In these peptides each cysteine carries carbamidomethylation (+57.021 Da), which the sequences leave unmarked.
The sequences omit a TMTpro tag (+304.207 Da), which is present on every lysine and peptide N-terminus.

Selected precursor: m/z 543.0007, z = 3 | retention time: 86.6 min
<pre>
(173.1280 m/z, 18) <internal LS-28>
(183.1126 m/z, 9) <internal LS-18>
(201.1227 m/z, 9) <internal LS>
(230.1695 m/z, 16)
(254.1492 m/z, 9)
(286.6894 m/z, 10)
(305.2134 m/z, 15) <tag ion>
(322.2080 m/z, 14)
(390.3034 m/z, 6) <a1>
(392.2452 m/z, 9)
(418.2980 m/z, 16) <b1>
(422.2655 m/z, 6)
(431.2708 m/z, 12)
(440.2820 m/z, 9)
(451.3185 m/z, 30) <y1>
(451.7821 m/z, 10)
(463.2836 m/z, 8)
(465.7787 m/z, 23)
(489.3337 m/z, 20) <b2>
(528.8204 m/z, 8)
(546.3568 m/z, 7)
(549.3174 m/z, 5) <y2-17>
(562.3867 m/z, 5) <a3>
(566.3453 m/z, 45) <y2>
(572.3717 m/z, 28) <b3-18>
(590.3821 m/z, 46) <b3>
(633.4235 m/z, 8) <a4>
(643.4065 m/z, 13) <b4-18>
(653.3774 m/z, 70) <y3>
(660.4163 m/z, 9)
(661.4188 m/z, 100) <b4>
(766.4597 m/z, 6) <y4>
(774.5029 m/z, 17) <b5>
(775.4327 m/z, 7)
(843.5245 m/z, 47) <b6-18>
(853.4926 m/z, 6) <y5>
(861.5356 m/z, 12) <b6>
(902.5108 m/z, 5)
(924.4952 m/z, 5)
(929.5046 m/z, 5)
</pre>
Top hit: LATALSLSN(+0.98)K
Certainty: 0.99
Chemical formula: C60[13C]14H129N13[15N]4O22 | Monoisotopic mass: 1625.9849 Da | Precursor mass error: -2.9 ppm | Observed mass: 1625.980 Da | Order not fixed by the main ion series: none

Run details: Organism(s): Homo sapiens. The digestion used trypsin. Instrument: Orbitrap Exploris 480; fragmentation: HCD.